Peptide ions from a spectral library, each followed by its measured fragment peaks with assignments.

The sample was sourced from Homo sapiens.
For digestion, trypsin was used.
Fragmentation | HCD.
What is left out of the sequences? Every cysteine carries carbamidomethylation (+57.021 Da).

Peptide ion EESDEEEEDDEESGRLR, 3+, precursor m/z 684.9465
(111.827 17)
(118.684 6)
(121.096 5)
(129.103 7)
(131.601 7)
(152.541 7)
(157.061 14)
(185.057 17) <int(SD-H2O)>
(195.078 21)
(203.067 21) <int(SD)>
(206.421 7)
(213.088 9)
(221.087 10)
(231.098 14) <a2+>
(238.990 8)
(239.096 12)
(241.083 72) <b2-H2O+>
(245.078 19) <int(DE)>
(259.095 14) <b2+>
(294.684 17) <y5++>
(310.105 9)
(324.217 10)
(328.116 16) <b3-H2O+>
(341.020 38)
(353.997 10)
(355.072 42)
(356.071 15)
(359.031 100)
(423.726 71) <y7++>
(425.133 18)
(429.091 55)
(443.148 16) <b4-H2O+>
(481.244 75) <y8++>
(484.303 12) <y4-NH3+>
(495.552 10)
(523.134 13)
(538.755 37) <y9++>
(603.277 21) <y10++>
(650.301 13)
(651.336 13)
(658.791 13) <y11-H2O++>
(659.297 21) <y11-H2O++ iso1>
(667.797 80) <y11++>
(714.811 20)
(723.316 17) <y12-H2O++>
(723.820 38)
(732.317 68) <y12++>
(787.837 36) <y13-H2O++>
(788.340 38) <y13-NH3++>
(796.841 57) <y13++>
(812.619 16)
(854.858 17)
(897.875 20) <y15++>
(1028.173 15)
Conf.: secure